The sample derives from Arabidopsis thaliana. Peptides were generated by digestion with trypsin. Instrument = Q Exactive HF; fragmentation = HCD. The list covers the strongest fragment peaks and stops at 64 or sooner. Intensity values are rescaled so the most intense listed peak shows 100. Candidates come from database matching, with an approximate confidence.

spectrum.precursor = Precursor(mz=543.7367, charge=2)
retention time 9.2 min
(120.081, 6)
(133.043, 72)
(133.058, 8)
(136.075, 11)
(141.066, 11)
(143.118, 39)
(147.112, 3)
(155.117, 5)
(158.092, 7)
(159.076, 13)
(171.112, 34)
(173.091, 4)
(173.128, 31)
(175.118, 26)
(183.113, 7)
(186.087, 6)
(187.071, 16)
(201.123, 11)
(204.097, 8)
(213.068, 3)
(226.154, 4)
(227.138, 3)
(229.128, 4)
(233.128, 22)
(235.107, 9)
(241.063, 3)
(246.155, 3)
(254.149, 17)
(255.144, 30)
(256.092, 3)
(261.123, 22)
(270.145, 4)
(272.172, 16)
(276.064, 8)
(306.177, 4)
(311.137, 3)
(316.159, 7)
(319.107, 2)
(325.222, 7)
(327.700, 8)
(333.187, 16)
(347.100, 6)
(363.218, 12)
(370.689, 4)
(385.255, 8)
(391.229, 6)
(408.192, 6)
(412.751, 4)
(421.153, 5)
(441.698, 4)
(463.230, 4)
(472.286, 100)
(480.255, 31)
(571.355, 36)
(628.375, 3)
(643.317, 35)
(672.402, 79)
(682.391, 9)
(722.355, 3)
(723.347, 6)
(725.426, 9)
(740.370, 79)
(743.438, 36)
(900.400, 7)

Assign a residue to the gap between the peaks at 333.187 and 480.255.
The two peaks differ by 147.068; this matches phenylalanine (F), residue mass 147.068.

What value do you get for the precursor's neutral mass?
1085.459 Da. Working: subtract the proton mass 1.00728 from the m/z, then multiply by 2.

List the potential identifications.
1. ADC(cam)PYFSAR: 99%

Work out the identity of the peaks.
m/z 740.370: y6
m/z 133.043: C(cam) immonium
m/z 643.317: y5
m/z 480.255: y4
m/z 175.118: y1
m/z 333.187: y3
m/z 187.071: b2
m/z 159.076: a2
m/z 136.075: Y immonium
m/z 158.092: y1-NH3
m/z 900.400: y7
m/z 316.159: y3-NH3
m/z 347.100: b3
m/z 408.192: internal PYF
m/z 120.081: F immonium
m/z 723.347: y6-NH3
m/z 421.153: internal C(cam)PY
m/z 229.128: y2-NH3
m/z 463.230: y4-NH3
m/z 370.689: y6^2
m/z 441.698: y7-H2O^2
m/z 722.355: y6-H2O
m/z 246.155: y2
m/z 319.107: a3